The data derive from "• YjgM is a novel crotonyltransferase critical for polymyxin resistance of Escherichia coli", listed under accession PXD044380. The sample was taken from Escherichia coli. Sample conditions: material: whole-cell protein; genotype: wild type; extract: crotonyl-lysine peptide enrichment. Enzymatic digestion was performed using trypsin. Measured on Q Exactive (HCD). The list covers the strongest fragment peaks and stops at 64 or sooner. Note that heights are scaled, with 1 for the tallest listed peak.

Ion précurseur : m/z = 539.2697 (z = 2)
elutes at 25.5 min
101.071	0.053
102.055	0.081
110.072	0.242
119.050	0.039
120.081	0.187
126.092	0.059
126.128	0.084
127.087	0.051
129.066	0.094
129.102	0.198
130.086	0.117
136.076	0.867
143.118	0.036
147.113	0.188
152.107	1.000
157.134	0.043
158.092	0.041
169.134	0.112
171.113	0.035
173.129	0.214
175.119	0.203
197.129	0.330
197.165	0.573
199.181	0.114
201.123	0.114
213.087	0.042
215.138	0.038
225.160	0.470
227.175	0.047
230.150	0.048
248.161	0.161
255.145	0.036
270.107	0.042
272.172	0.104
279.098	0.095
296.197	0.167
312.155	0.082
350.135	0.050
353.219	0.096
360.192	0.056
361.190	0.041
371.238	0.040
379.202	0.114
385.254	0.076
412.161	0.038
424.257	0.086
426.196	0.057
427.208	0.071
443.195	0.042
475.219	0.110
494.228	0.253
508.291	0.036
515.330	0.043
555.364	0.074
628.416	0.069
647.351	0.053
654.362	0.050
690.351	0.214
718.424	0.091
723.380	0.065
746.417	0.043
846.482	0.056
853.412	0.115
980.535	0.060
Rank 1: (pyro)-QIYK(cr)DMTK (99%)
Molecular formula: C49H76N10O15S
Monoisotopic mass: 1076.5212 Da
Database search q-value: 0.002
From protein: Cytochrome bd-I ubiquinol oxidase subunit 1 (cydA, P0ABJ9)
Taxon: Escherichia coli
Order taken from the database: Q1-I2
Peak labels:
147.113: y1
248.161: y2
379.202: y3
494.228: y4
690.351: y5
853.412: y6
427.208: y6^2
129.102: y1-H2O
130.086: y1-NH3
230.150: y2-H2O
361.190: y3-H2O
197.129: a2
360.192: a3
443.195: int K(cr)DM
475.219: int YK(cr)D
101.071: immonium Q
136.076: immonium Y